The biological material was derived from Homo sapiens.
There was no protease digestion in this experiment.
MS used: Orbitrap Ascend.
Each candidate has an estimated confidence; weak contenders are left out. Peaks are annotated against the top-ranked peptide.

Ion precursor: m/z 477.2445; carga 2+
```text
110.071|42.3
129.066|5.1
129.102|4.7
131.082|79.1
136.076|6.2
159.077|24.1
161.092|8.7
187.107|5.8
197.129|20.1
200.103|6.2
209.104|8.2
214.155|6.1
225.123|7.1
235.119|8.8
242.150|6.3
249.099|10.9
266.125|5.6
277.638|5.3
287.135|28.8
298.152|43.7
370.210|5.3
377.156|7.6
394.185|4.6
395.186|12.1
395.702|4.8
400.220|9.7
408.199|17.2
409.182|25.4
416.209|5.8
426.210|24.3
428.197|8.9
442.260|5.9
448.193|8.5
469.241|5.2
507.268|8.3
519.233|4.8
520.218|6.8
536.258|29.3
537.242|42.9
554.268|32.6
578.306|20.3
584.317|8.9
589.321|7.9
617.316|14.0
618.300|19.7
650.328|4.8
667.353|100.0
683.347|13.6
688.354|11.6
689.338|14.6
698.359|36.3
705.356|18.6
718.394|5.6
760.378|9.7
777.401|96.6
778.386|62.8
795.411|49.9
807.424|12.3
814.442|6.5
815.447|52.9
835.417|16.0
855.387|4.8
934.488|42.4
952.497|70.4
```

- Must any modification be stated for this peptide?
  The answer is no.

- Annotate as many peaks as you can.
  immonium H = 110.071, a2 = 131.082, b2 = 159.077, y2 = 161.092, internal AQ = 200.103, internal HA = 209.104, internal QL-CO = 214.155, internal QL = 242.150, internal QH = 266.125, y5++ = 277.638, b3 = 287.135, y3 = 298.152, internal QLQ = 370.210, internal QQH = 394.185, b4 = 400.220, y4-H2O = 408.199, y4-NH3 = 409.182, y4 = 426.210, internal LQQH = 507.268, y5-NH3 = 537.242, y5 = 554.268, y6-NH3 = 650.328, y6 = 667.353, y7-NH3 = 778.386, y7 = 795.411

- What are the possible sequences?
  SAQLQQHAA
Chance of being right: 0.99

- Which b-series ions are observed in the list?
  b2, b3 and b4.

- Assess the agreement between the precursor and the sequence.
  The calculated m/z comes out at 477.2436, for an error of +1.9 ppm.

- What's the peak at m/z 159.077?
  The identity of the m/z 159.077 peak is b2: the first 2 residues (SA), charge 1+.

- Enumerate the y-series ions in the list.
  y2, y3, y4, y5, y6 and y7.